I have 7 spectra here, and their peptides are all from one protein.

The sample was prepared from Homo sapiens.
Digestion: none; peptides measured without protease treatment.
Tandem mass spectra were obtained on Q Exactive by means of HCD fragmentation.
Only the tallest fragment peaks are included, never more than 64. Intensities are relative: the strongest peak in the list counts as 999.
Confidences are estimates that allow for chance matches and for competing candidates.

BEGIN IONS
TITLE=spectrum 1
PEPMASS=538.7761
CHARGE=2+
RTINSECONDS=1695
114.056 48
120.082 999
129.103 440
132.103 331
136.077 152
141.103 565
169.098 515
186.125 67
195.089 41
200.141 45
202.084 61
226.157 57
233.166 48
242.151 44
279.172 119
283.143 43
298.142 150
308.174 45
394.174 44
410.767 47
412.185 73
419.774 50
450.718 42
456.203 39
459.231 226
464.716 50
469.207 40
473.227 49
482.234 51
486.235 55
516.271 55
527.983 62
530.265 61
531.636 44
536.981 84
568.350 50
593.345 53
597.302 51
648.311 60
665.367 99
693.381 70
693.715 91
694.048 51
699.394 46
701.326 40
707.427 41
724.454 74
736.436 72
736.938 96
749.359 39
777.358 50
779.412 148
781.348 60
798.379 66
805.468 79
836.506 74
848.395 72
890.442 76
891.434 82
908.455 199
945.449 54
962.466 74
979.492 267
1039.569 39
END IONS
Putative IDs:
1. PAENGKSNFL - 99%
Fragment matches:
120.082 → imm(F)
132.103 → y(1)
141.103 → a(2)
169.098 → b(2)
186.125 → int GK
202.084 → int SN
279.172 → y(2)
298.142 → b(3)
394.174 → b(4)-H2O
412.185 → b(4)
464.716 → b(9)-NH3^2+
469.207 → b(5)
473.227 → b(9)^2+
530.265 → prec-NH3^2+
597.302 → b(6)
665.367 → y(6)
779.412 → y(7)
781.348 → b(8)-NH3
798.379 → b(8)
890.442 → y(8)-H2O
891.434 → y(8)-NH3
908.455 → y(8)
945.449 → b(9)
962.466 → y(9)-NH3
979.492 → y(9)

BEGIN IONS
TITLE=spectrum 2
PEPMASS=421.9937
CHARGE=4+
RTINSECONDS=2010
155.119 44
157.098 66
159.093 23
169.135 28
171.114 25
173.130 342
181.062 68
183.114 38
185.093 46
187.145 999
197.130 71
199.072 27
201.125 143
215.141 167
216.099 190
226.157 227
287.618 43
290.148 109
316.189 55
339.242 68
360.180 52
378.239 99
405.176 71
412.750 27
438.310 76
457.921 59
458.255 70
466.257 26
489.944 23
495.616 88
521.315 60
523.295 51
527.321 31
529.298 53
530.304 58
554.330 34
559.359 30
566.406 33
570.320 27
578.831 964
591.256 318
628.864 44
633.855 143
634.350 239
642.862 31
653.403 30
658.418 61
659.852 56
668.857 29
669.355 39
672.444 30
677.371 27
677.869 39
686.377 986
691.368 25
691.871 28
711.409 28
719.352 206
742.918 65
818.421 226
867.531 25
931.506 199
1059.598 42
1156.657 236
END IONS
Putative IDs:
1. VTLSQPKIVKWDRD - 99%
Fragment matches:
159.093 → imm(W)
173.130 → a(2)
183.114 → b(2)-H2O
187.145 → int TL-CO
197.130 → int TL-H2O
201.125 → b(2)
215.141 → int TL
216.099 → int SQ
226.157 → int PK
287.618 → y(4)-NH3^2+
290.148 → y(2)
339.242 → int PKI
360.180 → y(5)^2+
405.176 → y(3)
438.310 → int PKIV
457.921 → y(11)^3+
458.255 → y(11)^3+ iso1
466.257 → y(7)^2+
495.616 → y(12)^3+
529.298 → b(5)
530.304 → y(8)^2+
566.406 → int PKIVK
570.320 → y(9)-NH3^2+
578.831 → y(9)^2+
591.256 → y(4)
633.855 → y(10)-H2O^2+
634.350 → y(10)-NH3^2+
642.862 → y(10)^2+
677.371 → y(11)-H2O^2+
677.869 → y(11)-NH3^2+
686.377 → y(11)^2+
719.352 → y(5)
742.918 → y(12)^2+
818.421 → y(6)
867.531 → b(8)
931.506 → y(7)
1059.598 → y(8)
1156.657 → y(9)

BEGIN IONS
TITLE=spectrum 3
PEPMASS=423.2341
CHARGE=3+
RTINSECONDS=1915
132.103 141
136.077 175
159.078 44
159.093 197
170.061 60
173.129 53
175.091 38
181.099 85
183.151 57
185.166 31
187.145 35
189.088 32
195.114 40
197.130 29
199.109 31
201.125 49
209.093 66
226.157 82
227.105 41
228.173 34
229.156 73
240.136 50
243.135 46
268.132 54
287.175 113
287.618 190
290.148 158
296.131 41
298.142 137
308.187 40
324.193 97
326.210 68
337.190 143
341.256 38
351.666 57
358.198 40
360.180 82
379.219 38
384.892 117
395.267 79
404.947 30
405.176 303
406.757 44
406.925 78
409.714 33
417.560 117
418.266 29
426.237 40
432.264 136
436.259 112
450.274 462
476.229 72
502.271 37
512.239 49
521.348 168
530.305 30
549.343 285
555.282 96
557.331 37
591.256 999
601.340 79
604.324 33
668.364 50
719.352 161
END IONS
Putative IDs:
1. (pyro)-QPKIVKWDRD - 99%
Fragment matches:
159.093 → imm(W)
181.099 → a(2)
209.093 → b(2)
226.157 → int PK
228.173 → int VK
287.618 → y(4)-NH3^2+
290.148 → y(2)
296.131 → y(4)^2+
337.190 → b(3)
341.256 → int KIV
351.666 → y(5)-NH3^2+
360.180 → y(5)^2+
405.176 → y(3)
409.714 → y(6)^2+
417.560 → prec-NH3^3+
432.264 → b(7)^2+
450.274 → b(4)
521.348 → a(5)
530.305 → y(8)^2+
549.343 → b(5)
591.256 → y(4)
719.352 → y(5)

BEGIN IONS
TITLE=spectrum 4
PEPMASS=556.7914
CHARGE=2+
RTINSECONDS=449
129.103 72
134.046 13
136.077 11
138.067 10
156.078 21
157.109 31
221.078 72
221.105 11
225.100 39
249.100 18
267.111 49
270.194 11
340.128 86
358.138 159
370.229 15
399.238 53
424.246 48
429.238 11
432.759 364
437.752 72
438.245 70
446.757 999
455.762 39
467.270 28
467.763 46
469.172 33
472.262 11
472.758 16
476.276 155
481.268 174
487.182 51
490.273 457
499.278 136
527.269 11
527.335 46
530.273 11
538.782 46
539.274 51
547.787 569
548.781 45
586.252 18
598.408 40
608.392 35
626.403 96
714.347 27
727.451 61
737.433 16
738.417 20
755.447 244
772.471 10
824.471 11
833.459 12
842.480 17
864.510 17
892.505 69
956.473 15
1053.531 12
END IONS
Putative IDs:
1. RIEKVEHSD - 99%
Fragment matches:
134.046 → y(1)
221.078 → y(2)
225.100 → int HS
249.100 → int EH-H2O
267.111 → int EH
270.194 → b(2)
340.128 → y(3)-H2O
358.138 → y(3)
399.238 → b(3)
437.752 → b(7)-H2O^2+
438.245 → b(7)-NH3^2+
446.757 → b(7)^2+
469.172 → y(4)-H2O
481.268 → b(8)-H2O^2+
487.182 → y(4)
490.273 → b(8)^2+
527.335 → b(4)
547.787 → prec-H2O^2+
586.252 → y(5)
598.408 → a(5)
608.392 → b(5)-H2O
626.403 → b(5)
714.347 → y(6)
727.451 → a(6)
737.433 → b(6)-H2O
738.417 → b(6)-NH3
755.447 → b(6)
864.510 → a(7)
892.505 → b(7)
956.473 → y(8)

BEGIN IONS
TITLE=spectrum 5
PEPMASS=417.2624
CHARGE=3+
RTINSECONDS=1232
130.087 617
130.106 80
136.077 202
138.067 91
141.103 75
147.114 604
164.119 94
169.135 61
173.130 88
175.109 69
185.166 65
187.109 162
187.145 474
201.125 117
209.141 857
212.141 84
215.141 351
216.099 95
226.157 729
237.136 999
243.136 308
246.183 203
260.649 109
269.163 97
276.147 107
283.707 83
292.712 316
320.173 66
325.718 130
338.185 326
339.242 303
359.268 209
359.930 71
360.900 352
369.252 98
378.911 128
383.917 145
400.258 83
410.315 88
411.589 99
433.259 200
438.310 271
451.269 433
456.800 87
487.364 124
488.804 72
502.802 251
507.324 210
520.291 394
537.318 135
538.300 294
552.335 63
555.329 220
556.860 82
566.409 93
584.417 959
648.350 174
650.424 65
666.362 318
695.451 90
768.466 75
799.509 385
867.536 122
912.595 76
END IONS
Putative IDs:
1. HVTLSQPKIVK - 99%
Fragment matches:
130.087 → y(1)-NH3
147.114 → y(1)
173.130 → int VT-CO
187.145 → int TL-CO
201.125 → int VT
209.141 → a(2)
215.141 → int TL
216.099 → int SQ
226.157 → int PK
237.136 → b(2)
246.183 → y(2)
260.649 → b(5)-H2O^2+
292.712 → y(5)^2+
320.173 → b(3)-H2O
338.185 → b(3)
339.242 → int PKI
359.268 → y(3)
400.258 → y(7)^2+
411.589 → prec-NH3^3+
433.259 → b(4)-H2O
438.310 → int PKIV
451.269 → b(4)
456.800 → y(8)^2+
487.364 → y(4)
502.802 → b(9)^2+
507.324 → y(9)^2+
520.291 → b(5)-H2O
538.300 → b(5)
552.335 → b(10)^2+
556.860 → y(10)^2+
584.417 → y(5)
648.350 → b(6)-H2O
666.362 → b(6)
695.451 → y(6)-NH3
799.509 → y(7)
912.595 → y(8)

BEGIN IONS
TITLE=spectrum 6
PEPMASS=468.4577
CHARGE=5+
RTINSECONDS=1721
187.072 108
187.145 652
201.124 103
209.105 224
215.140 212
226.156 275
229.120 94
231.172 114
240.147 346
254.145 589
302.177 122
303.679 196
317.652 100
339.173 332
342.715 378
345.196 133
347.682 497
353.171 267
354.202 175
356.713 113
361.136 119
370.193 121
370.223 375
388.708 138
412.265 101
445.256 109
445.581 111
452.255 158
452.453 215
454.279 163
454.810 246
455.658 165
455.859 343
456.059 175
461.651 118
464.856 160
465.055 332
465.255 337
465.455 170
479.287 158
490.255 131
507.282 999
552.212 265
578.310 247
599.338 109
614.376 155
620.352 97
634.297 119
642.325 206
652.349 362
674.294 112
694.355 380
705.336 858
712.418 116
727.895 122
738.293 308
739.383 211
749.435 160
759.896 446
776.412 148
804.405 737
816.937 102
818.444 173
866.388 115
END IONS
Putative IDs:
1. RVNHVTLSQPKIVKWDRDM(ox) - 99%
Fragment matches:
254.145 → b(4)^2+
303.679 → b(5)^2+
345.196 → b(6)-H2O^2+
354.202 → b(6)^2+
361.136 → y(5)-NH3^2+
370.223 → b(3)
445.256 → b(8)-H2O^2+
455.658 → prec-CH4SO^5+
455.859 → prec-CH4SO^5+ iso1
456.059 → prec-CH4SO^5+ iso2
464.856 → prec-H2O^5+
465.055 → prec-NH3^5+
465.255 → prec-NH3^5+ iso1
465.455 → prec-NH3^5+ iso2
479.287 → a(4)
490.255 → b(4)-NH3
507.282 → b(4)
552.212 → y(4)
578.310 → y(14)^3+
620.352 → y(10)-CH4SO^2+
652.349 → y(10)^2+
674.294 → y(5)-CH4SO
727.895 → y(12)-CH4SO^2+
738.293 → y(5)
759.896 → y(12)^2+
866.388 → y(6)

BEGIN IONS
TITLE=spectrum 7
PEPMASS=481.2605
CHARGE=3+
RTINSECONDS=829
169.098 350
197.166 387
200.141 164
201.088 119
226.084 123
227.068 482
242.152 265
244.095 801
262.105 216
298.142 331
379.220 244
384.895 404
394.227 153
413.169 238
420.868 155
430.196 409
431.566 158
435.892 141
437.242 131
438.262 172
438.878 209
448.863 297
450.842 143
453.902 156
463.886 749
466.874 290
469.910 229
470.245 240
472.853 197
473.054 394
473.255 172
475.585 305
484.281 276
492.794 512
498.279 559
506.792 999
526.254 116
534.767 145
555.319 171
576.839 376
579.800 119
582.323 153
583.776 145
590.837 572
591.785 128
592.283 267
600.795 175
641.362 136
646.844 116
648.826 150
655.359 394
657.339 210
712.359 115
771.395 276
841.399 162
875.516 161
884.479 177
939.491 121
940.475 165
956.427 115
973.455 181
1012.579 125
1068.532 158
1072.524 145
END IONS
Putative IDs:
1. KIQVYSRHPAEN - 98%
Fragment matches:
169.098 → int PA
201.088 → int AE
242.152 → int IQ
244.095 → y(2)-H2O
262.105 → y(2)
298.142 → int PAE
413.169 → y(4)-NH3
430.196 → y(4)
438.262 → b(7)^2+
475.585 → prec-NH3^3+
498.279 → b(8)-NH3^2+
506.792 → b(8)^2+
555.319 → b(9)^2+
582.323 → b(10)-NH3^2+
590.837 → b(10)^2+
591.785 → y(10)-H2O^2+
592.283 → y(10)-NH3^2+
600.795 → y(10)^2+
646.844 → b(11)-NH3^2+
648.826 → y(11)-NH3^2+
655.359 → b(11)^2+
657.339 → y(11)^2+
875.516 → b(7)
956.427 → y(8)-NH3
973.455 → y(8)
1012.579 → b(8)
1072.524 → y(9)

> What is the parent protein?
Beta-2-microglobulin (B2M, P61769).

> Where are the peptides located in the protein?
KIQVYSRHPAEN (26-37), PAENGKSNFL (34-43), RIEKVEHSD (65-73), RVNHVTLSQPKIVKWDRDM (101-119), HVTLSQPKIVK (104-114), VTLSQPKIVKWDRD (105-118), QPKIVKWDRD (109-118).

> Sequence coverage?
The peptides include 46 of the 119 residues of the protein (39%).